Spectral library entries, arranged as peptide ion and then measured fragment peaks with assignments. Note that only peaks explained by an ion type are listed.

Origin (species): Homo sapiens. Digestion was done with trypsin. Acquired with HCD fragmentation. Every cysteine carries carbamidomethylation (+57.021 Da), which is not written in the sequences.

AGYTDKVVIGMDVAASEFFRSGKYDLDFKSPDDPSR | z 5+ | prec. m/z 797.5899
[101.071,170] (a2), [102.055,153] (immonium E)
[104.053,245] (immonium M), [120.081,640] (immonium F)
[129.066,94] (b2), [136.076,747] (immonium Y)
[143.118,127] (IG-CO internal), [157.097,93] (SP-CO internal)
[171.113,124] (IG internal), [175.119,105] (y1)
[185.092,123] (SP internal), [286.139,86] (DVA internal)
[304.095,194] (GMD internal), [359.204,999] (y3)
[417.180,109] (IGMD internal), [474.231,154] (y4)
[524.758,108] (y9^2), [638.811,99] (y11^2)
[686.308,261] (y6), [735.370,251] (b7)
[773.334,333] (y7), [834.439,433] (b8)
[855.399,295] (y22^3), [879.085,411] (y23^3)
[901.441,104] (y8), [912.098,91] (y24^3)
[947.521,230] (b9), [950.456,161] (y25^3)
[1004.539,257] (b10), [1013.142,160] (y27^3)
[1048.510,103] (y9), [1247.075,93] (y21^2)
[1250.605,169] (b12)
How sure: very strong